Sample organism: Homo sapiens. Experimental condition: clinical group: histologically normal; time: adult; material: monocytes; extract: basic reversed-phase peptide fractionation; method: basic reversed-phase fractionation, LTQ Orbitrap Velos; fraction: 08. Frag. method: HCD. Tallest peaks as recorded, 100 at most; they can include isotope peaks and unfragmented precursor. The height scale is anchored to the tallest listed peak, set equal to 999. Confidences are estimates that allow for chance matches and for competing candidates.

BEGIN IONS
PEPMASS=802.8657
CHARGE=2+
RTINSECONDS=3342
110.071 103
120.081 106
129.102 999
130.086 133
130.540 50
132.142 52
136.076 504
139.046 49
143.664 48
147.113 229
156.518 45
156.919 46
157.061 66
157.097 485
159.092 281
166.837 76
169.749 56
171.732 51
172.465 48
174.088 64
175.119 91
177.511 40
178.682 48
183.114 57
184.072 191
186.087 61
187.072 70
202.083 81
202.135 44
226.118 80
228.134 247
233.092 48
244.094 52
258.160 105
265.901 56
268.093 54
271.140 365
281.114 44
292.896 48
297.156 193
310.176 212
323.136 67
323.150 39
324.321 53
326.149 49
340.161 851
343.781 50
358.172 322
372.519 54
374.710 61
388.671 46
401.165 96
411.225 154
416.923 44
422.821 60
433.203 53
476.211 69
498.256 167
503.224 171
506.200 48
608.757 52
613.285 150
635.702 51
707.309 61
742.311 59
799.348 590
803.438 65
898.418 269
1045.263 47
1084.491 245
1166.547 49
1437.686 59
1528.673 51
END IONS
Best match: (+43.01)-LNSYWVGEDSTYK
How sure: 0.99
Modified residues: carbamylation on the N-terminus
Molecular formula: C72H101N17O25
Error: +0.9 ppm
Explained intensity: 68%
Backbone bonds with an ion: 11 of 12
Protein: Large ribosomal subunit protein eL15 (RPL15, P61313)
Residues the ladder does not order: G7-E8
Explained peaks: 129.102 = a1; 130.086 = y1-NH3; 136.076 = imm. Y; 147.113 = y1; 157.097 = b1; 159.092 = imm. W; 174.088 = internal NS-CO; 184.072 = internal NS-H2O; 187.072 = internal GE; 202.083 = internal NS; 271.140 = b2; 310.176 = y2; 340.161 = b3-H2O; 358.172 = b3; 401.165 = internal VGED; 411.225 = y3; 498.256 = y4; 503.224 = b4-H2O; 613.285 = y5; 707.309 = b5; 799.348 = y7; 898.418 = y8; 1084.491 = y9